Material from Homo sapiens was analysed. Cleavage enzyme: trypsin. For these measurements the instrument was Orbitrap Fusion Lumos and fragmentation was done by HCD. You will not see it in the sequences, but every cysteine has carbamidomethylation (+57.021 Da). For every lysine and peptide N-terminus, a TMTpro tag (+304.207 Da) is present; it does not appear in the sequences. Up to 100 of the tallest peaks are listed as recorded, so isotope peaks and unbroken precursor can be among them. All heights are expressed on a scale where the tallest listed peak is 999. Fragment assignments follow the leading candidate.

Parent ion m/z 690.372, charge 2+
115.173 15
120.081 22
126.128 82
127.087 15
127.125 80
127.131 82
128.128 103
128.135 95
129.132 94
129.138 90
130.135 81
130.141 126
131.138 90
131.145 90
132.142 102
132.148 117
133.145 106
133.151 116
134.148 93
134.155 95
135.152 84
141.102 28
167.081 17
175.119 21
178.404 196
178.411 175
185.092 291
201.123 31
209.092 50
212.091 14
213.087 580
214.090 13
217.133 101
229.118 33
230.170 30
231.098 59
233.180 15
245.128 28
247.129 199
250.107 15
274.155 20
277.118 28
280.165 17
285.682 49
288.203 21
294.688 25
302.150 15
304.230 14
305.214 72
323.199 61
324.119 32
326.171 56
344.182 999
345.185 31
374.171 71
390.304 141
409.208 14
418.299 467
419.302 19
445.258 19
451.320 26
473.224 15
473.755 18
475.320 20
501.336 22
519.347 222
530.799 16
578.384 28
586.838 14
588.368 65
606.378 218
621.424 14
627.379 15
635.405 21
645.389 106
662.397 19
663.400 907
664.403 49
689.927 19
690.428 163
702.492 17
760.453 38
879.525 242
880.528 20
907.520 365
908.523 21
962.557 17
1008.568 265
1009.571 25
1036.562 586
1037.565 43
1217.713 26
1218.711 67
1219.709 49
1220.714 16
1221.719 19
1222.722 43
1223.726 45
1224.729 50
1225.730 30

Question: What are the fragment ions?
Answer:
247.129 y2+ +DL
344.182 y3+ +P
473.224 y4+ +E
418.299 b1+ +I
519.347 b2+ +T
606.378 b3+ +S
663.400 b4+ +G
760.453 b5+ +P
907.520 b6+ +F
1036.562 b7+ +E
229.118 y2-H2O+
326.171 y3-H2O+
501.336 b2-H2O+
588.368 b3-H2O+
645.389 b4-H2O+
390.304 a1+
578.384 a3+
635.405 a4+
879.525 a6+
1008.568 a7+
185.092 int PD-CO
213.087 int PD
217.133 int PF-CO
245.128 int PF
277.118 int FE
302.150 int GPF
374.171 int PFE
120.081 immonium F
305.214 tag ion
126.128 reporter
127.125 reporter
127.131 reporter
128.128 reporter
128.135 reporter
129.132 reporter
129.138 reporter
130.135 reporter
130.141 reporter
131.138 reporter
131.145 reporter
132.142 reporter
132.148 reporter
133.145 reporter
133.151 reporter
134.148 reporter
134.155 reporter
135.152 reporter
214.090 int PD isotope
345.185 y3+ isotope
419.302 b1+ isotope
664.403 b4+ isotope
880.528 a6+ isotope
908.523 b6+ isotope
1009.571 a7+ isotope
1037.565 b7+ isotope

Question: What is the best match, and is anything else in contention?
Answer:
1) ITSGPFEPDL	0.99

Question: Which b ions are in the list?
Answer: b1, b2, b3, b4, b5, b6 and b7.